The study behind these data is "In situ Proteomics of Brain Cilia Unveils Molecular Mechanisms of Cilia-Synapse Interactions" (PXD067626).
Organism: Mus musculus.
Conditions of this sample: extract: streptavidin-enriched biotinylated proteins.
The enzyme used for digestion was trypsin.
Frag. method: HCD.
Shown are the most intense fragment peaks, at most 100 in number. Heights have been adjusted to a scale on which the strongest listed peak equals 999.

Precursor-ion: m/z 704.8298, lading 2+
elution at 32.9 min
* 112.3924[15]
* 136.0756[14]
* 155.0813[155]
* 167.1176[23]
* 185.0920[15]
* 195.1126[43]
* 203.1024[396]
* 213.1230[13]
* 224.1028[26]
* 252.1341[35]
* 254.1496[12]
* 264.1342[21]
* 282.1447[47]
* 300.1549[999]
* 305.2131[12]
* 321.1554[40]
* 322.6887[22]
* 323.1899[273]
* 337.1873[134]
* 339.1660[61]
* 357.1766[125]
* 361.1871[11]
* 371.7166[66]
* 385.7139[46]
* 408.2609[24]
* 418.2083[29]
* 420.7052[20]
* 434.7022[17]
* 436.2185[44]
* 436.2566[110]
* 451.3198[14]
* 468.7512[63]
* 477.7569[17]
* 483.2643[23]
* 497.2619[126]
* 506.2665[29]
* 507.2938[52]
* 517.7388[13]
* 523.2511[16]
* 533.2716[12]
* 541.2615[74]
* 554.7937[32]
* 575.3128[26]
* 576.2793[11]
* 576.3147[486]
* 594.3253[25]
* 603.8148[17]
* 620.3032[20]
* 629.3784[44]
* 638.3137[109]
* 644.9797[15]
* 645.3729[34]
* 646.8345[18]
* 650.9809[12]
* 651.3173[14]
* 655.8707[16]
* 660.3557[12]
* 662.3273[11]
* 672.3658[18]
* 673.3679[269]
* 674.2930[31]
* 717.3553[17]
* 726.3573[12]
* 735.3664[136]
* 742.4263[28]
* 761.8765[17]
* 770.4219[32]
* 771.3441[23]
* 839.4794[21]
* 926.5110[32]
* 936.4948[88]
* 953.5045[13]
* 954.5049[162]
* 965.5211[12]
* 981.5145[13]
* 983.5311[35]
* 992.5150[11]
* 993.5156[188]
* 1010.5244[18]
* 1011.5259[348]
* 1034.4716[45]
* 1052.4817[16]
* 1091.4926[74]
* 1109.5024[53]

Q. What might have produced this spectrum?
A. [+304.2071]-MAS[+79.9663]PPPSGPPS, 0.99

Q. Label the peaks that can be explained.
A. 203.1024 y2; 300.1549 y3; 357.1766 y4; 541.2615 y6; 638.3137 y7; 735.3664 y8; 436.2566 b1; 507.2938 b2; 674.2930 b3; 771.3441 b4; 1052.4817 b7; 1109.5024 b8; 185.0920 y2-18; 282.1447 y3-18; 339.1660 y4-18; 523.2511 y6-18; 620.3032 y7-18; 717.3553 y8-18; 576.3147 b3-98; 673.3679 b4-98; 770.4219 b5-98; 954.5049 b7-98; 1034.4716 b7-18; 1011.5259 b8-98; 1091.4926 b8-18; 408.2609 a1; 155.0813 internal-GP; 167.1176 internal-PP-28; 195.1126 internal-PP; 252.1341 internal-GPP; 436.2185 internal-PPPSG; 533.2716 internal-PPPSGP; 305.2131 tag ion

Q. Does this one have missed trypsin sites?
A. Missed sites: 0.

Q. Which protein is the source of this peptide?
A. Microtubule-associated protein 1A (Map1a, Q9QYR6), residues 989 to 999.

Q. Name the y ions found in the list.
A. y2, y3, y4, y6, y7 and y8.

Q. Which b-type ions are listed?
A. b1, b2, b3, b4, b7 and b8.